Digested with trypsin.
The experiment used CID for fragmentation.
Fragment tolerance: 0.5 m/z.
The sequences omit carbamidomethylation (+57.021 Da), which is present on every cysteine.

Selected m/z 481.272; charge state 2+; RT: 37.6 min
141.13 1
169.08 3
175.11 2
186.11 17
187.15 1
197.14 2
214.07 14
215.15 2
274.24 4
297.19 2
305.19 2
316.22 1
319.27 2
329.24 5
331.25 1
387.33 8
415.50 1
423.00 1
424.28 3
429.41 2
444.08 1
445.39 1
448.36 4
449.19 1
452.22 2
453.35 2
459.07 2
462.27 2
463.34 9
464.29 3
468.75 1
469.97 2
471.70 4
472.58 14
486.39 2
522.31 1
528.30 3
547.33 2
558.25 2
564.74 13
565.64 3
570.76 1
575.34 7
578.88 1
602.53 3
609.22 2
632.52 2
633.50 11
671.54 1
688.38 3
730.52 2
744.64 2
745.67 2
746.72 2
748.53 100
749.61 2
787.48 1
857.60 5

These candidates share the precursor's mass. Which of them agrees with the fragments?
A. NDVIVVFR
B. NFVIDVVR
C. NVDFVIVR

C, that is, NVDFVIVR.

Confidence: 0.90
Fragment annotation: 175.11 [y1] | 186.11 [a2] | 214.07 [b2] | 274.24 [y2] | 329.24 [b3] | 387.33 [y3] | 424.28 [y7 2+] | 448.36 [a4] | 472.58 [p-H2O 2+] | 558.25 [b5-NH3] | 575.34 [b5] | 633.50 [y5] | 688.38 [b6] | 748.53 [y6] | 749.61 [y6 isotope]